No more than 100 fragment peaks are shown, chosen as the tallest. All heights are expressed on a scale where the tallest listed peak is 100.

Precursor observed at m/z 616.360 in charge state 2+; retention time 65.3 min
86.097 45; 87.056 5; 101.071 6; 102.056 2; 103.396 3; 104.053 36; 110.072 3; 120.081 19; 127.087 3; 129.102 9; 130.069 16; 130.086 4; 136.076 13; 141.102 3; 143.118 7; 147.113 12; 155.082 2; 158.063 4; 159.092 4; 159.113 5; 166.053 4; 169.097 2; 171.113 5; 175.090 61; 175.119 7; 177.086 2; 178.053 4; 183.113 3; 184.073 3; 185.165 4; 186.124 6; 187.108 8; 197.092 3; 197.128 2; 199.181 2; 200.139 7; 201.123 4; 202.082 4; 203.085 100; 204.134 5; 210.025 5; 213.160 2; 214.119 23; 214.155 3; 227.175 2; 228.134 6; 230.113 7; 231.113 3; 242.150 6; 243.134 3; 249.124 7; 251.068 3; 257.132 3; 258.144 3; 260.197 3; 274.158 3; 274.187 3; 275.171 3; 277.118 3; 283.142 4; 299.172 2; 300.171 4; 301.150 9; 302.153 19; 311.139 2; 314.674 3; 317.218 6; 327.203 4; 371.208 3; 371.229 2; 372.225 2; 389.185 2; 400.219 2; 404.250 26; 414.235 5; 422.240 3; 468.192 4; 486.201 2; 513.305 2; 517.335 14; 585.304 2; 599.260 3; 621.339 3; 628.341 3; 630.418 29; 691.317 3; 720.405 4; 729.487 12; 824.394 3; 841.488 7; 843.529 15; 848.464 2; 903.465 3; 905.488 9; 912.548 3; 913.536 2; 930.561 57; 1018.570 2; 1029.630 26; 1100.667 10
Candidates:
1. MAVSNVLISGLK - 99%
Modified residues: none; Chemical formula: C54H98N14O16S; Monoisotopic mass: 1230.7006 Da; Explained intensity: 72%; Cleavages seen: 11 of 11; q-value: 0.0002; Protein match: SUMO-activating enzyme subunit 1 (PLOB_00023558, A0ABN8NMJ0); Protein's organism: Porites lobata; Measured neutral mass: 1230.705 Da
Marked peaks:
b(2): 203.09
a(2): 175.09
y(9): 930.56
immonium L/I: 86.10
immonium M: 104.05
y(6): 630.42
y(10): 1029.63
y(4): 404.25
internal NV: 214.12
b(3): 302.15
y(8): 843.53
y(5): 517.34
y(1): 147.11
y(7): 729.49
y(11): 1100.67
y(1)-H2O: 129.10
internal VSN: 301.15
internal VS: 187.11
internal AV-CO: 143.12
y(3): 317.22
internal NV-CO: 186.12
internal VS-CO: 159.11
internal SNVL: 414.24
immonium N: 87.06
internal AV: 171.11
internal IS: 201.12
internal NVL: 327.20
internal VL-CO: 185.17
y(1)-NH3: 130.09
internal VSN-H2O: 283.14
internal SN: 202.08
internal AVS: 258.14
y(9)-H2O: 912.55
internal IS-H2O: 183.11
a(3): 274.16
y(2): 260.20
internal SN-H2O: 184.07
internal VS-H2O: 169.10
internal VSNV: 400.22
internal VL: 213.16
internal LI-CO: 199.18
internal LI: 227.18
b(5)-NH3: 486.20
internal LISG: 371.23
y(9)-NH3: 913.54
b(4): 389.19

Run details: Sample species: Porites lobata. Coral host S9 fraction in 6 M urea, centrifuged to remove zooxanthellae; reduced, alkylated, trypsin-digested; nanoLC C18 (5-35% acetonitrile, 90 min) on Q Exactive, top-20 DDA, triplicate injections, QC every 5th injection. Recorded for this sample: material: coral fragment; extract: host S9 post-mitochondrial protein fraction, tryptic digest. Protease for the digest: trypsin. MS/MS on Q Exactive, fragmentation by HCD.